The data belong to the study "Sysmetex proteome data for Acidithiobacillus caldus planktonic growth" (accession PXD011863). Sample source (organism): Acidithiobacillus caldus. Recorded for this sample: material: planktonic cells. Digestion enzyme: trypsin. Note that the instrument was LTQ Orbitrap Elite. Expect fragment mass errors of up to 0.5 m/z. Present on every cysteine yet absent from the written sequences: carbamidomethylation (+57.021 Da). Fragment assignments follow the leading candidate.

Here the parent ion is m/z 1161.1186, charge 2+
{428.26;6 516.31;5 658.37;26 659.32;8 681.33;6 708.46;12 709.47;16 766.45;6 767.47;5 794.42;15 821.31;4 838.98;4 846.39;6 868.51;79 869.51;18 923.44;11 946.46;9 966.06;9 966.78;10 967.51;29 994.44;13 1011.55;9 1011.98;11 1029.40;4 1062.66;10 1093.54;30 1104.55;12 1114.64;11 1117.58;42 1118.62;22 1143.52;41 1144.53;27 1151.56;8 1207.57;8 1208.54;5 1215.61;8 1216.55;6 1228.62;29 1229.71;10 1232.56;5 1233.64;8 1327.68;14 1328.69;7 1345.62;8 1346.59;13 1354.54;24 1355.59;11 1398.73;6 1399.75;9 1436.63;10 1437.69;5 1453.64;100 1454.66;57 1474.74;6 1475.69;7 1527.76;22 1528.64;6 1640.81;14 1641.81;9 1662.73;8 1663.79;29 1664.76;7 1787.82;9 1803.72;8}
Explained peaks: 658.37 = y6, 868.51 = y8 +PL, 967.51 = y9 +V, 1114.64 = y10 +F, 1228.62 = y11 +N, 1327.68 = y12 +V, 1398.73 = y13 +A, 1527.76 = y14 +E, 1640.81 = y15 +I, 1787.82 = y16 +F, 1011.98 = y18^2+ +PH, 1104.55 = y20^2+ +NA, 681.33 = b7, 794.42 = b8 +I, 923.44 = b9 +E, 994.44 = b10 +A, 1093.54 = b11 +V, 1207.57 = b12 +N, 1354.54 = b13 +F, 1453.64 = b14 +V, 1663.79 = b16 +PL, 516.31 = b6-H2O, 1436.63 = b14-NH3, 766.45 = a8, 659.32 = y6 iso1, 869.51 = y8 iso1, 1208.54 = b12 iso1, 1229.71 = y11 iso1, 1328.69 = y12 iso1, 1355.59 = b13 iso1, 1437.69 = b14-NH3 iso1, 1454.66 = b14 iso1, 1528.64 = y14 iso1, 1641.81 = y15 iso1, 1664.76 = b16 iso1
Likeliest peptide: GGNAPHFIEAVNFVPLPESVVK
Match confidence: 99%
Next best: none
PTMs: none
Molecular formula: C108H165N27O30
Calculated mass: 2320.2216 Da
Share of listed intensity explained: 67%
Bonds covered: 12 of 21
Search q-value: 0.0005
Observed mass: 2320.223 Da
Residues whose order the peaks leave open: N3-A4, P5-H6, P15-L16, P17-K22